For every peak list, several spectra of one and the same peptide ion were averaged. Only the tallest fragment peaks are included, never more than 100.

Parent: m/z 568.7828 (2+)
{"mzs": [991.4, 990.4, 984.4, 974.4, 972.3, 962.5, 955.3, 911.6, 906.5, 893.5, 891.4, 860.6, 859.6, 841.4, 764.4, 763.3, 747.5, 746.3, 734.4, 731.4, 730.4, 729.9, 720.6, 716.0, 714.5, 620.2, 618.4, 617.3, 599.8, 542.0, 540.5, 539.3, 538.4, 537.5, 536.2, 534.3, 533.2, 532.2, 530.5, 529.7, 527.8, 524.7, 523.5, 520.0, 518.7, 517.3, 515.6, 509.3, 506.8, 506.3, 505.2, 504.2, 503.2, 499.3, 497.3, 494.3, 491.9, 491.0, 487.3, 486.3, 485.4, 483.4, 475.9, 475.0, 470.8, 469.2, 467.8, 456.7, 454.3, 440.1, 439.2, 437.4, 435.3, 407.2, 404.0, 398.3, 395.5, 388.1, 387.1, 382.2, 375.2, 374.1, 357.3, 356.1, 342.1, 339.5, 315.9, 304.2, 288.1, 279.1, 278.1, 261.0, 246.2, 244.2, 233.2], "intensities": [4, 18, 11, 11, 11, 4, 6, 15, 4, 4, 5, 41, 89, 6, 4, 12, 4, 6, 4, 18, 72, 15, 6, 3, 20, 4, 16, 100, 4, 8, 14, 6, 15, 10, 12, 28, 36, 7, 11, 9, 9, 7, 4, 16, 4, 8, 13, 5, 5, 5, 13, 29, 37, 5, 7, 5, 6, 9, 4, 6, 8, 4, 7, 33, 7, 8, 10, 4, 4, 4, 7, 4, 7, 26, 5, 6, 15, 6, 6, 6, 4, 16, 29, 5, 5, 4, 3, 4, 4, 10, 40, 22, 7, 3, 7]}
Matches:
* YNELNEQVK	0.99
Chemical formula: C49H77N13O18
Matched intensity: 46%
Bonds covered: 7 of 8
Protein's organism: Schizosaccharomyces pombe
Order not fixed by the main ion series: Y1-N2
Ions assigned: 246.2: y2, 261.0: b2-NH3, 278.1: b2, 374.1: y3, 375.2: y3+i, 407.2: b3, 503.2: y4, 617.3: y5, 618.4: y5+i, 730.4: y6, 731.4: y6+i, 746.3: b6-NH3, 763.3: b6, 764.4: b6+i, 841.4: y7-H2O, 859.6: y7, 860.6: y7+i, 891.4: b7, 972.3: b8-H2O, 990.4: b8, 991.4: b8+i

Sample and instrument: Species: Schizosaccharomyces pombe. The data were collected using CID fragmentation. Expect fragment mass errors of up to 0.5 m/z.